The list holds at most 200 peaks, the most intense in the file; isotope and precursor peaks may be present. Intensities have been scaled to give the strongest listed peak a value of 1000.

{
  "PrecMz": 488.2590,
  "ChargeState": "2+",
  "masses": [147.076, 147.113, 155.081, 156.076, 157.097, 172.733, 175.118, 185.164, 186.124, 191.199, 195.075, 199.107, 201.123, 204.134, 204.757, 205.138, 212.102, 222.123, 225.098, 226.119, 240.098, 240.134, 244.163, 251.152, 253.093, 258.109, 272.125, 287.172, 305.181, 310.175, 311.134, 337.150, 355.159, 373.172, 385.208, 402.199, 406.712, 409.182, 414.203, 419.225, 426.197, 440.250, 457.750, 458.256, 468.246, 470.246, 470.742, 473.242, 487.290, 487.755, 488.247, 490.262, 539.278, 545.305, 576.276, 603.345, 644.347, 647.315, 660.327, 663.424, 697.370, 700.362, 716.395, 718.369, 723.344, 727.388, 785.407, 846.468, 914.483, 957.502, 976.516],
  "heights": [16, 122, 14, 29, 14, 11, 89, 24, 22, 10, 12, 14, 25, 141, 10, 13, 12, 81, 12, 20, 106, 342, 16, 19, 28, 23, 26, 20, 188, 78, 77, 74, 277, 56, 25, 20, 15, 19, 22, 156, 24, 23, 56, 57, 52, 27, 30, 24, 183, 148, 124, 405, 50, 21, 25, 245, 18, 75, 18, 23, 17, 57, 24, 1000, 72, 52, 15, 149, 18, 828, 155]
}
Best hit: EKDLANTGK
P(correct): 0.99
Modified residues: none
Precursor mass error: +0.2 ppm
Explained intensity: 53%
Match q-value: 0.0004
Protein: Kinectin (KTN1, Q86UP2)
Observed mass: 974.503 Da
Residues the ladder does not order: none
Peaks accounted for:
y1: 147.11
y2: 204.13
y3: 305.18
y4: 419.23
y5: 490.26
y6: 603.35
y7: 718.37
y8: 846.47
b3: 373.17
y2-18: 186.12
y3-18: 287.17
y4-17: 402.20
y7-18: 700.36
b2-18: 240.13
b3-18: 355.16
b4-18: 468.25
b5-18: 539.28
y2 13C: 205.14

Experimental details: The biological material was derived from Homo sapiens. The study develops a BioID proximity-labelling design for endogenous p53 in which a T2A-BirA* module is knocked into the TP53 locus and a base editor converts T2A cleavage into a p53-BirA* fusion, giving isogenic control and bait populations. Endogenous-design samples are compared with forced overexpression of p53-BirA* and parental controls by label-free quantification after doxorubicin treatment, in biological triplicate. The digestion used trypsin. The experiment used Q Exactive as its mass spectrometer. The software merged each recognised isotope cluster into one peak at charge 1.